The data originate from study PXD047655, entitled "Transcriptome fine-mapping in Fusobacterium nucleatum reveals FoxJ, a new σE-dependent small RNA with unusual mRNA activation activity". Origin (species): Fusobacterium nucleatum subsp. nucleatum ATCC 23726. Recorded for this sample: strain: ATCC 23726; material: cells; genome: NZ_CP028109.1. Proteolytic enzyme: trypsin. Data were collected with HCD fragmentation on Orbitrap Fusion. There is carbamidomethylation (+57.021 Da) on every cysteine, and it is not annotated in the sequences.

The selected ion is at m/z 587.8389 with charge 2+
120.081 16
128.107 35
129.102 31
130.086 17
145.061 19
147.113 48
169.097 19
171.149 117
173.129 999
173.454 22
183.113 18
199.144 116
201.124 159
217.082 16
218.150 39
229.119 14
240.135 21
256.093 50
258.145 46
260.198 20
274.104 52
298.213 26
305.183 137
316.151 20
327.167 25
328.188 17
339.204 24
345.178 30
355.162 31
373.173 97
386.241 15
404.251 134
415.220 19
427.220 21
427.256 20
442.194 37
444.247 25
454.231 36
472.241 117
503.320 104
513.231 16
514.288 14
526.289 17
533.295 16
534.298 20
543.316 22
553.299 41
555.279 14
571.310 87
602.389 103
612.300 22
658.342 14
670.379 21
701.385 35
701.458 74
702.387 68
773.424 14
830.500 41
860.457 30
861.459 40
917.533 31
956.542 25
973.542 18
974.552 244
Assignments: 173.129 = a2; 974.552 = y10; 201.124 = b2; 305.183 = y3; 404.251 = y4; 171.149 = internal VV-CO; 199.144 = internal VV; 503.320 = y5; 602.389 = y6; 373.173 = internal GSEV; 701.458 = y7; 274.104 = internal GSE; 256.093 = internal GSE-H2O; 147.113 = y1; 258.145 = b3; 830.500 = y8; 218.150 = y2; 129.102 = y1-H2O; 917.533 = y9; 345.178 = b4; 298.213 = internal VVV; 956.542 = y10-H2O; 327.167 = b4-H2O; 240.135 = b3-H2O; 427.256 = internal EVVV; 316.151 = internal SEV; 415.220 = internal SEVV; 145.061 = internal GS; 183.113 = b2-H2O; 328.188 = internal EVV; 130.086 = y1-NH3; 217.082 = internal SE; 386.241 = y4-H2O; 229.119 = internal EV; 555.279 = b6-H2O
First choice: SIGSEVVVVSAK (0.99)
Monoisotopic mass: 1173.6605 Da; Precursor mass error: +2.3 ppm; Matched intensity: 77%; Cleavages seen: 10 of 11; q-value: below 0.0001